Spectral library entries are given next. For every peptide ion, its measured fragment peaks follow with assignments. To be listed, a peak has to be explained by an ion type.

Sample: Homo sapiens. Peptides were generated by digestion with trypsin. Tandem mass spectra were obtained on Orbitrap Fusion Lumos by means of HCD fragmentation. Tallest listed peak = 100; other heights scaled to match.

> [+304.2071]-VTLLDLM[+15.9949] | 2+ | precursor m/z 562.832
* 166.053/85 y(1)
* 201.123/5 internal-LD-28
* 215.139/11 y(2)-64
* 229.118/6 internal-LD
* 279.137/26 y(2)
* 305.215/5 cleaved tag
* 330.166/3 y(3)-64
* 342.202/2 internal-LLD
* 376.288/6 a(1)
* 404.283/26 b(1)
* 487.321/8 b(2)-18
* 505.331/33 b(2)
* 530.833/3 precursor-64^2+
* 590.420/8 a(3)
* 600.404/9 b(3)-18
* 618.415/53 b(3)
* 703.504/3 a(4)
* 731.499/17 b(4)
* 846.525/100 b(5)
* 931.613/3 a(6)
* 959.609/5 b(6)
ID confidence: near certain